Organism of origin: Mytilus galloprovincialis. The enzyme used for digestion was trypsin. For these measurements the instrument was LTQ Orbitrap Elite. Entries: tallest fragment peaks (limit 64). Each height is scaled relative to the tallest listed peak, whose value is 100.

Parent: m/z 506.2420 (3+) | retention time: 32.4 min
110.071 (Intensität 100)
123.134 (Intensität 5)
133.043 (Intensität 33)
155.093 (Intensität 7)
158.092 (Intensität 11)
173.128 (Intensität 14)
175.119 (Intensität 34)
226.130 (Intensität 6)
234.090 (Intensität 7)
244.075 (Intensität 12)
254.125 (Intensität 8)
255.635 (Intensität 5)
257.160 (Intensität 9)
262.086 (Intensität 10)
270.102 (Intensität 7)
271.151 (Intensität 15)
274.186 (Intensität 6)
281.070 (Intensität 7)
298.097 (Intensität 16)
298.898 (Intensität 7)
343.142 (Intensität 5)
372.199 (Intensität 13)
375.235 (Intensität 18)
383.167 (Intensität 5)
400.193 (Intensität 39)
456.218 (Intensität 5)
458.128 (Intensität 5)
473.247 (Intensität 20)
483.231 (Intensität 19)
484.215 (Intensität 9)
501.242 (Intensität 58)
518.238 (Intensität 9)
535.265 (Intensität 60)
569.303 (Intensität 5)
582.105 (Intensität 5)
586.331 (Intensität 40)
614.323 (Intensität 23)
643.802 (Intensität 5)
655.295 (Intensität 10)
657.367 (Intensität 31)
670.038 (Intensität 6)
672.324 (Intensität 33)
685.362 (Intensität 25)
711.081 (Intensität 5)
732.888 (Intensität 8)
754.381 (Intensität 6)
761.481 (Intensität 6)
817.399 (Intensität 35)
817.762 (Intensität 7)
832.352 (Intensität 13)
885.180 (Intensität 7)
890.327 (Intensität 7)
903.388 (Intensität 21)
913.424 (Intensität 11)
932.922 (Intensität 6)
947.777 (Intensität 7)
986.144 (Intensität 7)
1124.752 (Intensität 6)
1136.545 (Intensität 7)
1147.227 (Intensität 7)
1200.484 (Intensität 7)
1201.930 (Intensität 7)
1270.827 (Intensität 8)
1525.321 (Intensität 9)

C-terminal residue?
Residue: arginine (R).

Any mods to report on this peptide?
Yes, modified as follows: carbamidomethylation on C7 and carbamidomethylation on C9.

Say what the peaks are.
* 175.119 = y1
* 274.186 = y2
* 375.235 = y3
* 535.265 = y4
* 672.324 = y5
* 832.352 = y6
* 903.388 = y7
* 271.151 = b2
* 400.193 = b3
* 501.242 = b4
* 614.323 = b5
* 685.362 = b6
* 158.092 = y1-NH3
* 257.160 = y2-NH3
* 518.238 = y4-NH3
* 655.295 = y5-NH3
* 254.125 = b2-NH3
* 383.167 = b3-NH3
* 483.231 = b4-H2O
* 484.215 = b4-NH3
* 372.199 = a3
* 473.247 = a4
* 586.331 = a5
* 657.367 = a6
* 234.090 = int(C[+57.0215]T-CO)
* 244.075 = int(C[+57.0215]T-H2O)
* 262.086 = int(C[+57.0215]T)
* 270.102 = int(C[+57.0215]H-CO)
* 298.097 = int(C[+57.0215]H)
* 458.128 = int(C[+57.0215]HC[+57.0215])
* 110.071 = H immonium
* 133.043 = C(cam) immonium

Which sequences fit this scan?
RNETIAC[+57.0215]HC[+57.0215]TVR
Confidence: confident, 99%

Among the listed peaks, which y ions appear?
y1, y2, y3, y4, y5, y6 and y7.

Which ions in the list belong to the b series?
b2, b3, b4, b5 and b6.